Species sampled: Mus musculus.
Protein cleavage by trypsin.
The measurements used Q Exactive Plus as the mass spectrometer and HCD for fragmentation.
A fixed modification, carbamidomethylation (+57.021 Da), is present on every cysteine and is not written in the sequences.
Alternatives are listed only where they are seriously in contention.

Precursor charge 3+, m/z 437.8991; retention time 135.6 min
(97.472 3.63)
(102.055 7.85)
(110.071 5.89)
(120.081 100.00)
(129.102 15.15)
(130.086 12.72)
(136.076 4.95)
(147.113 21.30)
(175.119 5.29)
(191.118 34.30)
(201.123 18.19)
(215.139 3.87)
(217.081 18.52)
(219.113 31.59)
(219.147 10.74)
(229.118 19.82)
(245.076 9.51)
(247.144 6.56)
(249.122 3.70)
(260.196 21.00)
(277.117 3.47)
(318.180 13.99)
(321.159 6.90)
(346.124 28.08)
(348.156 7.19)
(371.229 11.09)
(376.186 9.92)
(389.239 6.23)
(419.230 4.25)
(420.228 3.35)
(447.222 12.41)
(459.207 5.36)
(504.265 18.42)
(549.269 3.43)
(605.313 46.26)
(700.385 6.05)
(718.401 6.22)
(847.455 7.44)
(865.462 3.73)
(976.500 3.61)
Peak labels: 147.113 = y1 +K, 260.196 = y2 +I, 389.239 = y3 +E, 504.265 = y4 +D, 605.313 = y5 +T, 718.401 = y6 +L, 865.462 = y7 +F, 219.113 = b2 +AF, 318.180 = b3 +V, 447.222 = b4 +E, 129.102 = y1-H2O, 130.086 = y1-NH3, 371.229 = y3-H2O, 700.385 = y6-H2O, 847.455 = y7-H2O, 976.500 = y8-H2O, 191.118 = a2, 419.230 = a4, 201.123 = int(VE-CO), 215.139 = int(LT), 217.081 = int(TD), 219.147 = int(FV-CO), 229.118 = int(VE), 245.076 = int(DE), 247.144 = int(FV), 249.122 = int(EF-CO), 277.117 = int(EF), 346.124 = int(TDE), 376.186 = int(FVE), 459.207 = int(LTDE), 102.055 = immonium E, 120.081 = immonium F
Rank 1: AFVEFLTDEIK (confidence 0.99)
Mods: none; Elemental formula: C62H94N12O19; Calculated monoisotopic mass: 1310.6758 Da; Precursor error: -0.3 ppm; Intensity explained: 93%; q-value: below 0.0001; Organism: Mus musculus; Neutral mass: 1310.675 Da